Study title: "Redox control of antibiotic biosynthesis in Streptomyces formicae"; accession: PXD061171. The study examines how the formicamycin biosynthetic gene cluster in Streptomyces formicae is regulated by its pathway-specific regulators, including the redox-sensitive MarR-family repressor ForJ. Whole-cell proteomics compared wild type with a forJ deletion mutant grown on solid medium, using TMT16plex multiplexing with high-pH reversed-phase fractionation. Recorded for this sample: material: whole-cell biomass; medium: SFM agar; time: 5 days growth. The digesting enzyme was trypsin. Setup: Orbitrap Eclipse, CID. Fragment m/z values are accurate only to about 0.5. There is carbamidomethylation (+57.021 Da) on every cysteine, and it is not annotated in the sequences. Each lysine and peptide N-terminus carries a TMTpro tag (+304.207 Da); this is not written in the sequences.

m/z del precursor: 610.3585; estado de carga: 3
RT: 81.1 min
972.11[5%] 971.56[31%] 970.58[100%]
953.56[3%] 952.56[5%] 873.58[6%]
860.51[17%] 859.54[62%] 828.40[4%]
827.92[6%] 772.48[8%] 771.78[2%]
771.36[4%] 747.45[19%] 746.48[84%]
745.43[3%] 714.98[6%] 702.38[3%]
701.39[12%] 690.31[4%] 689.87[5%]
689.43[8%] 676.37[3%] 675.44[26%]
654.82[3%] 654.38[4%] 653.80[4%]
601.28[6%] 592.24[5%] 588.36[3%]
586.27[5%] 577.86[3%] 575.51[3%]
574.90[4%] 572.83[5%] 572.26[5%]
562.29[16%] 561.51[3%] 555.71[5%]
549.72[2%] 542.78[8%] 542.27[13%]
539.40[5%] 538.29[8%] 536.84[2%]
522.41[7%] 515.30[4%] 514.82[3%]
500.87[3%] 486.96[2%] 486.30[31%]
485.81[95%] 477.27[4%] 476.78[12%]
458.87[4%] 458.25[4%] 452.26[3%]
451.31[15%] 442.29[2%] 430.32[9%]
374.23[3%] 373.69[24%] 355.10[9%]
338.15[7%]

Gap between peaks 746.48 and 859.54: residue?
Gap: 113.06 | Match: leucine or isoleucine (L/I) | Residue mass: 113.08

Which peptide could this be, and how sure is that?
1. EAGLALPTAYHLLR (confident)

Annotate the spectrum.
970.58: y(8)
485.81: y(8)++
746.48: b(5)
859.54: b(6)
971.56: y(8) 13C
675.44: b(4)
747.45: b(5) 13C
860.51: b(6) 13C
562.29: b(3)
542.27: y(9)++
701.39: y(5)
476.78: y(8)-H2O++
430.32: b(6)++
772.48: y(6)
538.29: y(4)
873.58: y(7)
714.98: b(11)++
702.38: y(5) 13C
577.86: y(10)++
676.37: b(4) 13C

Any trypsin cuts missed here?
Missed sites: 0.